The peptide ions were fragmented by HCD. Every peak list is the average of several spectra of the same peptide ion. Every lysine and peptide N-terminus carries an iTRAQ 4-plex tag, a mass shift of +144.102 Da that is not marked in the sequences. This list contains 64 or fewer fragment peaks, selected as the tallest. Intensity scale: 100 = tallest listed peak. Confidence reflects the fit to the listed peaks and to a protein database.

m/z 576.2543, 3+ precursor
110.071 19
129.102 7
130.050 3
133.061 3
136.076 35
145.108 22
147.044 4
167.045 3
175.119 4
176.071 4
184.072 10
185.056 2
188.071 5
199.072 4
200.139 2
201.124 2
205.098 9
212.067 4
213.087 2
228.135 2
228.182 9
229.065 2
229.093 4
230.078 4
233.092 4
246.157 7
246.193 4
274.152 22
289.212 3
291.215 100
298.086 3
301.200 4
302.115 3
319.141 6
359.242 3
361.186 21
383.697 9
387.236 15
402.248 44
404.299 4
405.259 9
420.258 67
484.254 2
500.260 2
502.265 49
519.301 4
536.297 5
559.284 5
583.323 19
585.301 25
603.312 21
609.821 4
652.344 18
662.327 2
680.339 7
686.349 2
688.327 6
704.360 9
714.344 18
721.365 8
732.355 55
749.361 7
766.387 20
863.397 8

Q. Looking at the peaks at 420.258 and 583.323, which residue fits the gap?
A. The spacing comes out at 163.065. That corresponds to tyrosine (Y), residue mass 163.063.

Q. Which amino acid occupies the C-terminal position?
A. Residue: lysine (K).

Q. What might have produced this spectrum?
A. EIDTEMNS[Phospho]YEK
Estimated probability: 0.99
Not ruled out: -

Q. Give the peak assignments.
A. 136.076 is imm(Y) | 145.108 is intact tag | 246.157 is a1+ | 274.152 is b1+ | 291.215 is y1+ | 359.242 is a2+ | 383.697 is y5-H3PO4++ | 387.236 is b2+ | 402.248 is y2-H2O+ | 420.258 is y2+ | 484.254 is b3-H2O+ | 502.265 is b3+ | 583.323 is y3+ | 585.301 is b4-H2O+ | 603.312 is b4+ | 652.344 is y4-H3PO4+ | 704.360 is a5+ | 714.344 is b5-H2O+ | 732.355 is b5+ | 766.387 is y5-H3PO4+ | 863.397 is b6+

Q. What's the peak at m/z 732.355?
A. mz=732.355; ion=b5+; description=the first 5 residues (EIDTE), charge 1+

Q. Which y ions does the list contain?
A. y1, y2 and y3.